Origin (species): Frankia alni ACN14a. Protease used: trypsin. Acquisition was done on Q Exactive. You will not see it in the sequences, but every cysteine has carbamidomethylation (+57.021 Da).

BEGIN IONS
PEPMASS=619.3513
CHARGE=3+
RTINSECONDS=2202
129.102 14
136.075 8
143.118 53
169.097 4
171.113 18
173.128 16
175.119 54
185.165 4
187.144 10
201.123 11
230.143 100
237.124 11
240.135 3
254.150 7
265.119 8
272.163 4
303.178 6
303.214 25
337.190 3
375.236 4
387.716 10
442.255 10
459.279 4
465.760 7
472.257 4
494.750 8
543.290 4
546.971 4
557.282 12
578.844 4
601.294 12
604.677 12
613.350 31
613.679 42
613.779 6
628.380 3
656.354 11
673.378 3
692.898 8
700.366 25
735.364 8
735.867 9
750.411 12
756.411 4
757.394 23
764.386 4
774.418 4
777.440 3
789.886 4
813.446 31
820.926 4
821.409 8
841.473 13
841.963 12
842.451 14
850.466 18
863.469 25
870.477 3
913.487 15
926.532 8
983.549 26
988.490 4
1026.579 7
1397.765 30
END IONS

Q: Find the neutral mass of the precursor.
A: Neutral mass: 1855.032 Da; formula: (m/z − 1.00728) × 3.

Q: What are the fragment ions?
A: 175.119 is y1 +R, 459.279 is y3 +QR, 230.143 is y3(2+), 673.378 is y5 +VD, 337.190 is y5(2+), 774.418 is y6 +T, 387.716 is y6(2+), 465.760 is y8(2+) +GV, 578.844 is y10(2+) +LL, 628.380 is y11(2+) +V, 692.898 is y12(2+) +E, 750.411 is y13(2+) +D, 201.123 is b2 +IS, 472.257 is b4 +RD, 601.294 is b5 +E, 700.366 is b6 +V, 813.446 is b7 +L, 926.532 is b8 +L, 983.549 is b9 +G, 1397.765 is b13, 841.473 is b15(2+) +QR, 442.255 is y3-NH3, 557.282 is y4-NH3, 656.354 is y5-NH3, 756.411 is y6-H2O, 757.394 is y6-NH3, 913.487 is y8-NH3, 1026.579 is y9-NH3, 863.469 is y15-NH3(2+), 173.128 is a2, 613.350 is precursor-H2O(3+), 613.679 is precursor-NH3(3+), 143.118 is int LG-CO, 171.113 is int LG

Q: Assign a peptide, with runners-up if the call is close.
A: ISRDEVLLGVTVDQRR
Probability correct: 99%
Alternatives: none